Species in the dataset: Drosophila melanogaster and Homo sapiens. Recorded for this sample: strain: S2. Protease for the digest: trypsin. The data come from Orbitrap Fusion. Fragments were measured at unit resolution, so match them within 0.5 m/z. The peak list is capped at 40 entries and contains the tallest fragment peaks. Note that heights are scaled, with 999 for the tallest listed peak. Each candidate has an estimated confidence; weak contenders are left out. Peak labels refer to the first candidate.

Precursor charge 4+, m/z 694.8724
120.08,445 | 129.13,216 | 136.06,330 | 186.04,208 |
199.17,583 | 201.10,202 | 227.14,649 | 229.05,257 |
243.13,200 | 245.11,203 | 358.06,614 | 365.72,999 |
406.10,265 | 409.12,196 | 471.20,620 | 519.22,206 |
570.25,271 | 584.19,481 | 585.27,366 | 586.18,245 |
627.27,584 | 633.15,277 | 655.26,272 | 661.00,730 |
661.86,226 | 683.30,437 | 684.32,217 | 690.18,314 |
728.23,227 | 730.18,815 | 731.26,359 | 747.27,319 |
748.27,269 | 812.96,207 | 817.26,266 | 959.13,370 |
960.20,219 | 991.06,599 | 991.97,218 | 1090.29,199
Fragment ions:
m/z 199.17: a2
m/z 227.14: b2
m/z 365.72: y6²⁺
m/z 406.10: y3
m/z 409.12: y7²⁺
m/z 519.22: y4
m/z 584.19: b5
m/z 627.27: y11²⁺
m/z 633.15: y5
m/z 661.00: y17³⁺
m/z 683.30: b6
m/z 684.32: b6 iso1
m/z 690.18: parent-H2O⁴⁺
m/z 730.18: y6
m/z 731.26: y6 iso1
m/z 817.26: y7
m/z 991.06: y17²⁺
Suggested sequence: ILVEEVLPM(+15.99)IQNKPPELSPNLAC(+57.02)R - 0.90
Modified residues: oxidation on M9 and carbamidomethylation on C23; Mass error: -2.1 ppm; Bonds covered: 10 of 23; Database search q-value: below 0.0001; From protein: Integrator complex subunit 10 (IntS10, Q9VZM7); Residues: 171-194; Species: Drosophila melanogaster; Measured neutral mass: 2775.460 Da